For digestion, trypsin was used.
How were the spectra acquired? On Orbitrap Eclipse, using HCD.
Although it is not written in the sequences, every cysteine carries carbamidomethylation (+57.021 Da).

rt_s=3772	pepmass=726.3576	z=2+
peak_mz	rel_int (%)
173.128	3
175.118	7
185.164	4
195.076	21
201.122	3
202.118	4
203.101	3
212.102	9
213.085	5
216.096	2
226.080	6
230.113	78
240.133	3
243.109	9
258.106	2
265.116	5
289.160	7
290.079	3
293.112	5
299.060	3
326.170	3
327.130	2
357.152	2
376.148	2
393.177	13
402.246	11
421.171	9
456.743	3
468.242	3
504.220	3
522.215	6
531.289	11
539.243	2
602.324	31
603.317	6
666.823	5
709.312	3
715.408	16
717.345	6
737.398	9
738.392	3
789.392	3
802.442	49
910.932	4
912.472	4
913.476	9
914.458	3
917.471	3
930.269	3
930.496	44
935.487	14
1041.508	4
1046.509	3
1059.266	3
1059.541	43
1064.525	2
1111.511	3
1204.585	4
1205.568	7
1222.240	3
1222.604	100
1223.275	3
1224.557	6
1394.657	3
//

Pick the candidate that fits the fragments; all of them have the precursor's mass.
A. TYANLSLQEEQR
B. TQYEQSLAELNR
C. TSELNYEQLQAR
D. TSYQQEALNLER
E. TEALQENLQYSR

B fits best.

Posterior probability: 99%
Annotation: int(SL-CO) (173.13), y(1)+ (175.12), int(SL) (201.12), a(2)+ (202.12), b(2)-H2O+ (212.10), b(2)-NH3+ (213.09), int(QS) (216.10), b(2)+ (230.11), int(EQ) (258.11), int(YE-CO) (265.12), y(2)+ (289.16), int(YE) (293.11), b(3)-NH3+ (376.15), b(3)+ (393.18), y(3)+ (402.25), int(QYE) (421.17), y(8)-H2O++ (456.74), b(4)+ (522.22), y(4)+ (531.29), y(5)+ (602.32), y(11)-H2O++ (666.82), y(6)+ (715.41), p-H2O++ (717.35), y(7)+ (802.44), y(8)-NH3+ (913.48), y(8)+ (930.50), y(9)+ (1059.54), y(10)-H2O+ (1204.59), y(10)-NH3+ (1205.57), y(10)+ (1222.60)